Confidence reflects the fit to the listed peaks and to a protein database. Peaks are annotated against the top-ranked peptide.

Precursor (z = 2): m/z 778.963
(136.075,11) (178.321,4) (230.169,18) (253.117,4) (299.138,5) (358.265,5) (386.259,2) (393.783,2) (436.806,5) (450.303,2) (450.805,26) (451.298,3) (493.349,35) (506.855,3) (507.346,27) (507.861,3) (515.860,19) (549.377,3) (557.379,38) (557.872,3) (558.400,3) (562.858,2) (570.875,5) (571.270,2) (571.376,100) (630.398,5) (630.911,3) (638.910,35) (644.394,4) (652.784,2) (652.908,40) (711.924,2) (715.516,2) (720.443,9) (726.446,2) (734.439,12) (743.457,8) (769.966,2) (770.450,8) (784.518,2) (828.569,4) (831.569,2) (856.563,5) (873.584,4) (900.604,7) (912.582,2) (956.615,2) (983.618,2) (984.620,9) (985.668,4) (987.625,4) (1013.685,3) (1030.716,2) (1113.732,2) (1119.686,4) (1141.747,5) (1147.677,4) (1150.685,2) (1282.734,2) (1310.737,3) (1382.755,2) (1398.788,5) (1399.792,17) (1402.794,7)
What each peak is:
136.075 → immonium Y
230.169 → tag ion
253.117 → y_2
358.265 → b_1
450.805 → b_4²⁺
507.346 → b_5²⁺
562.858 → b_6-NH3²⁺
571.376 → b_6²⁺
644.394 → b_7-NH3²⁺
652.908 → b_7²⁺
715.516 → b_2
734.439 → b_8²⁺
770.450 → p-NH3²⁺
900.604 → b_4
1013.685 → b_5
1141.747 → b_6
Call: [+229.1629]-KK[+229.1629]ANLQYYA, probability 65%; alternatively other, probability 35%
Neutral mass: 1555.911 Da

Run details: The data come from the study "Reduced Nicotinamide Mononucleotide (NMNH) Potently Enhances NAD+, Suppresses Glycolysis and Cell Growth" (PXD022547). Sample organism: Homo sapiens. Sample details: material: cultured cells. Protease for the digest: trypsin. How were the spectra acquired? On Orbitrap Fusion Lumos, using HCD.